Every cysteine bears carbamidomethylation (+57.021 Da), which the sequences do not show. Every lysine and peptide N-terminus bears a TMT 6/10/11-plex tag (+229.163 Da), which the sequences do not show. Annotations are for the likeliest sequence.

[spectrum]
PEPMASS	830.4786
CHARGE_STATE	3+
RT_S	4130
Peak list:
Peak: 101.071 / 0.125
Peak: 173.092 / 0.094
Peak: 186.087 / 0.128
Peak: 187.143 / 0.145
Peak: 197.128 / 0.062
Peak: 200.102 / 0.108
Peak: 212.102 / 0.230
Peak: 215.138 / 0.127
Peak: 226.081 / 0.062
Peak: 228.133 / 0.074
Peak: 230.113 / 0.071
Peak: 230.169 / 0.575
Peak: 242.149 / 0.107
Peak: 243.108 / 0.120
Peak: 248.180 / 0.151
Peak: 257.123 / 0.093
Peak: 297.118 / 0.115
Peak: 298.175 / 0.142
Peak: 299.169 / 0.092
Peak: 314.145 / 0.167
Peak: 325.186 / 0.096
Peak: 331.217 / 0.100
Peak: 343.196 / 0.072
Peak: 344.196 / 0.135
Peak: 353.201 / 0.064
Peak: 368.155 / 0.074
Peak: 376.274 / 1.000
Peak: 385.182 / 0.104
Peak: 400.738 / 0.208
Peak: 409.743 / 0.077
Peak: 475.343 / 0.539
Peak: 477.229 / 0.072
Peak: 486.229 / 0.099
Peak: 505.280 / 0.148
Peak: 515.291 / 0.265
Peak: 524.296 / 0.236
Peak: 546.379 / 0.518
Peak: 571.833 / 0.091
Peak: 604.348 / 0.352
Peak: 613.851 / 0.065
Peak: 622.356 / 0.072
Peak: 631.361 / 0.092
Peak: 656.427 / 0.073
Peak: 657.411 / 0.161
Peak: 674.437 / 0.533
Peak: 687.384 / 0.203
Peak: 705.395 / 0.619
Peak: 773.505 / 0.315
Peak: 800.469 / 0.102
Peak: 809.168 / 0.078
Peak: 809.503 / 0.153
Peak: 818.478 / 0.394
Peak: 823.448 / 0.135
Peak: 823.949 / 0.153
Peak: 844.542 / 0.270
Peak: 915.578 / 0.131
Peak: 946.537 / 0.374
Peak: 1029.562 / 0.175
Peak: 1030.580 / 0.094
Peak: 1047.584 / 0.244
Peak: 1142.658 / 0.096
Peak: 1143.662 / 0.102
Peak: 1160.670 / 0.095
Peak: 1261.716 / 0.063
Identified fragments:
* 376.274 = y1
* 705.395 = b5
* 230.169 = tag ion
* 475.343 = y2
* 674.437 = y4
* 546.379 = y3
* 818.478 = b6
* 946.537 = b7
* 604.348 = b4
* 773.505 = y5
* 844.542 = y6
* 1047.584 = b8
* 212.102 = int QT-H2O
* 687.384 = b5-H2O
* 314.145 = int AQN
* 657.411 = y4-NH3
* 505.280 = b3
* 187.143 = int TL-CO
* 915.578 = y7
* 186.087 = int NA
* 215.138 = int TL
* 101.071 = Imm-Q
* 243.108 = int QN
* 200.102 = int AQ
* 242.149 = int LQ
* 385.182 = int AQNA
* 1143.662 = b9-H2O M+1
* 800.469 = b6-H2O
* 331.217 = b1
* 325.186 = int TLQ-H2O
* 1142.658 = b9-H2O
* 1160.670 = b9
* 173.092 = int TA
* 257.123 = int NAA
* 299.169 = int AVQ
* 228.133 = int VQ
* 656.427 = y4-H2O
* 343.196 = int TLQ
* 230.113 = int QT
* 1261.716 = b10
* 197.128 = int TL-H2O
Proposed peptide: TSSVTLQTITAQNAAVQAVK
Conf.: 99%
Theoretical neutral mass: 2488.4266 Da | Mass error: -5.1 ppm | Share of listed intensity explained: 76% | Bonds covered: 16 of 19 | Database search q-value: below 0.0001 | Taxon: Mus musculus | Order taken from the database: A11-N13

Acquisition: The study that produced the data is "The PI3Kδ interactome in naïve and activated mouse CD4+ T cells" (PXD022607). The specimen is from Mus musculus. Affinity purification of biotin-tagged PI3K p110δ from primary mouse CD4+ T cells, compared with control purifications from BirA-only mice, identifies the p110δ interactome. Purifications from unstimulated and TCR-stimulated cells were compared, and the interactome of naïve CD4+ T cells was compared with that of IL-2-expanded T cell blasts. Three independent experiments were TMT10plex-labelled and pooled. Conditions of this sample: material: CD4+ T cell blasts; extract: streptavidin affinity purification; mixed: p110δ-AviTag vs control pull-down, unstimulated vs TCR-stimulated. Protease used: trypsin. Instrument: Q Exactive Plus, HCD.